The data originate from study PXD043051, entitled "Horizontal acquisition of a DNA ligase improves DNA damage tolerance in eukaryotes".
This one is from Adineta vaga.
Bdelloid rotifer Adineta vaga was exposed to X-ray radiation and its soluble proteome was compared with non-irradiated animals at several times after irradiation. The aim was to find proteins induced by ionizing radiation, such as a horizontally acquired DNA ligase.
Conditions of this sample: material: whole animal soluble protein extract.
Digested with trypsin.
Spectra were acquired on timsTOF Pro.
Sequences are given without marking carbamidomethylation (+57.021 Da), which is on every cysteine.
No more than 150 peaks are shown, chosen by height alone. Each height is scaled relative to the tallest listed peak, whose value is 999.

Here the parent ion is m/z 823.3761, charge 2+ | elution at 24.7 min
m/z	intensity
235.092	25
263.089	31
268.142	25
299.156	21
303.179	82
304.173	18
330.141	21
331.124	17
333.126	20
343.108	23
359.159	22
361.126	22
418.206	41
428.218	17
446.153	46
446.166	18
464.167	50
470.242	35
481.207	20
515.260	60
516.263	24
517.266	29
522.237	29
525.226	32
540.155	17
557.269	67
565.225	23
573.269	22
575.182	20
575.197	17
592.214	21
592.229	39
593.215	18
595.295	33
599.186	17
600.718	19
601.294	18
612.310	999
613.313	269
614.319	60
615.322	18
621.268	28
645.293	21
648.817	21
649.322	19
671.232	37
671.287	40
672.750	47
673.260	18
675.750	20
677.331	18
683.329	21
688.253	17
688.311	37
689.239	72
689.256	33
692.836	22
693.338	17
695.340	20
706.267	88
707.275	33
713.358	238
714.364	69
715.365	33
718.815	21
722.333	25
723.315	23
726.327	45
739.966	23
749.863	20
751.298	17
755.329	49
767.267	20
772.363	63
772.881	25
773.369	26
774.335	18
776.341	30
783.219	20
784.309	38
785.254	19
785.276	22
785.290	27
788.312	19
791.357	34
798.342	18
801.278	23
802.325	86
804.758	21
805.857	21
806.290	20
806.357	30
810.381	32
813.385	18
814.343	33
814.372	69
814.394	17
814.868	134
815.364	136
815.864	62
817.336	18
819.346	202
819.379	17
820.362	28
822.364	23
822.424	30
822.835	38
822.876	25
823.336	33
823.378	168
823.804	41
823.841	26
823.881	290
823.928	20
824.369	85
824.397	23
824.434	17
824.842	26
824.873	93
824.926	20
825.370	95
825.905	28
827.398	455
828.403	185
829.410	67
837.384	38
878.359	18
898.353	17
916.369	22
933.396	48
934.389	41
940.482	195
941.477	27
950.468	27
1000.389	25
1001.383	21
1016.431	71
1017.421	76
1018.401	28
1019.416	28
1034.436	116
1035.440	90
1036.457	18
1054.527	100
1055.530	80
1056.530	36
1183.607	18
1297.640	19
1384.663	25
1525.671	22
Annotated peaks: 235.092 is a2, 263.089 is b2, 303.179 is y2, 330.141 is internal SNQ, 333.126 is internal MSN, 418.206 is y3, 446.153 is b4-18, 464.167 is b4, 515.260 is y4, 516.263 is y4 isotope, 575.197 is b5-17, 592.214 is b5, 595.295 is y5-17, 612.310 is y5, 613.313 is y5 isotope, 614.319 is y5 2nd isotope, 615.322 is y5 3rd isotope, 648.817 is y11^2+, 649.322 is y11^2+ isotope, 683.329 is y12-18^2+, 688.253 is b6-18, 689.239 is b6-17, 695.340 is y6-18, 706.267 is b6, 707.275 is b6 isotope, 713.358 is y6, 714.364 is y6 isotope, 715.365 is y6 2nd isotope, 791.357 is a7, 802.325 is b7-17, 810.381 is y7-17, 814.372 is p-18^2+, 814.868 is p-17^2+, 815.364 is p-17^2+ isotope, 815.864 is p-17^2+ 2nd isotope, 819.346 is b7, 823.378 is p^2+, 823.881 is p^2+ isotope, 827.398 is y7, 828.403 is y7 isotope, 829.410 is y7 2nd isotope, 916.369 is b8-17, 933.396 is b8, 940.482 is y8, 1016.431 is b9-18, 1017.421 is b9-17, 1034.436 is b9, 1035.440 is b9 isotope, 1054.527 is y9, 1055.530 is y9 isotope, 1056.530 is y9 2nd isotope
Plausible peptides:
* MMSNQNINTPPDQR | 99%
Mods: none; Calculated mass: 1644.7348 Da; Error: +1.7 ppm; Cleavages seen: 11 of 13; Measured neutral mass: 1644.738 Da; Termini: one end was not made by the enzyme; Stretches of unproven order: Q13-R14